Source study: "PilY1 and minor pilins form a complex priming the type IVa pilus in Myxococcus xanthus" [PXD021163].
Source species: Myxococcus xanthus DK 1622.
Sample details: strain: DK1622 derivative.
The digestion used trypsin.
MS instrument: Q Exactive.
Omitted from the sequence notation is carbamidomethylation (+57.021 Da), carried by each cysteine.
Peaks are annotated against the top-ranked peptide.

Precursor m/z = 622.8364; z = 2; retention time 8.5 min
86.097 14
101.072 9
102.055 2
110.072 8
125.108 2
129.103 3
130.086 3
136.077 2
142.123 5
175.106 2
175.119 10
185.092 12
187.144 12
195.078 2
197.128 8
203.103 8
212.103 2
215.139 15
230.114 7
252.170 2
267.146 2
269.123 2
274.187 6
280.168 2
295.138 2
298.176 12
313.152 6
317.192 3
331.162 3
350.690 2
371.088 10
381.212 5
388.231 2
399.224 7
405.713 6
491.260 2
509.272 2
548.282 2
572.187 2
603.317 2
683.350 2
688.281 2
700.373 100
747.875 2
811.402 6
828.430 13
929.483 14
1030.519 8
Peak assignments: 86.097 [L/I immonium], 101.072 [Q immonium], 175.106 [int TT-CO], 175.119 [y1], 185.092 [int TT-H2O], 187.144 [a2], 197.128 [b2-H2O], 203.103 [int TT], 212.103 [int PN], 215.139 [b2], 230.114 [int TQ], 295.138 [int PNT-H2O], 298.176 [b3-H2O], 313.152 [int PNT], 317.192 [y3], 331.162 [int TTQ], 350.690 [y7++], 388.231 [y4], 399.224 [b4-H2O], 405.713 [y8-H2O++], 603.317 [y6], 683.350 [y7-NH3], 700.373 [y7], 811.402 [y8-NH3], 828.430 [y8], 929.483 [y9], 1030.519 [y10]
Suggested sequence: LTTTQPNTAAAR, confident
PTMs: none
Molecular formula: C51H89N17O19
Calculated monoisotopic mass: 1243.6521 Da
Error: +5.0 ppm
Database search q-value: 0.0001
From protein: Uncharacterized protein (MXAN_3767, Q1D5X4)
Protein positions: 225-236
Taxon: Myxococcus xanthus
Residues the ladder does not order: L1-T2, N7-T8